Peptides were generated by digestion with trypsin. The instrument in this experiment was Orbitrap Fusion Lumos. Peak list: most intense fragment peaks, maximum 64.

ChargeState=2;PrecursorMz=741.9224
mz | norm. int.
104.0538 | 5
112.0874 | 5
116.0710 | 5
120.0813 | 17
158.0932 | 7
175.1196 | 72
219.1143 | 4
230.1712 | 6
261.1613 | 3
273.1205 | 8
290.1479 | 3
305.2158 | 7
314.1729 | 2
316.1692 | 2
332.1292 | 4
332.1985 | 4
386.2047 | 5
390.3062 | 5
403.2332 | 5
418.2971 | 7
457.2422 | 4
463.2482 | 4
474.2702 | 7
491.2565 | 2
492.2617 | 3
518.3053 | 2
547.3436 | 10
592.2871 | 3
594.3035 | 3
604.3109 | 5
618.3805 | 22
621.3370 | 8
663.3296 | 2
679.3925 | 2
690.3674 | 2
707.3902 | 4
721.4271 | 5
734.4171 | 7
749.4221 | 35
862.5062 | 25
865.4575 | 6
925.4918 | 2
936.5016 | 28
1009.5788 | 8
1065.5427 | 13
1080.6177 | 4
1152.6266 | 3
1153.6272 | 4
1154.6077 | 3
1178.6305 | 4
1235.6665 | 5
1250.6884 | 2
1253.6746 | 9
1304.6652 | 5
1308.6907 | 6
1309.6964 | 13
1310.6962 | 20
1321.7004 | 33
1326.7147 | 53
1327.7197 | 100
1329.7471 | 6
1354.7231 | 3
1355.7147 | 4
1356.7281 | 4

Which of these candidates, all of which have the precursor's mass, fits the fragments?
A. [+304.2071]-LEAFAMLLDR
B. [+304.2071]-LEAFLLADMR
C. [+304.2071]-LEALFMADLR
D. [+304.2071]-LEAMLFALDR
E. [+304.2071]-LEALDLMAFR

[+304.2071]-LEAMLFALDR, candidate D. Number of matched b and y ions: 10 for A, 7 for B, 11 for C, 16 for D and 7 for E.

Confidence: 0.99
Labelled peaks: 175.1196 (y1); 749.4221 (b4); 936.5016 (y8); 862.5062 (b5); 618.3805 (b3); 120.0813 (immonium F); 1065.5427 (y9); 547.3436 (b2); 273.1205 (y2-NH3); 1009.5788 (b6); 621.3370 (y5); 158.0932 (y1-NH3); 418.2971 (b1); 305.2158 (cleaved tag); 734.4171 (y6); 474.2702 (y4); 865.4575 (y7); 386.2047 (y3-NH3); 390.3062 (a1); 112.0874 (immonium R-NH3); 403.2332 (y3); 721.4271 (a4); 604.3109 (y5-NH3); 104.0538 (immonium M); 1080.6177 (b7); 332.1985 (int LFA); 332.1292 (int EAM); 457.2422 (y4-NH3); 219.1143 (int FA); 290.1479 (y2); 261.1613 (int LF); 316.1692 (int AML)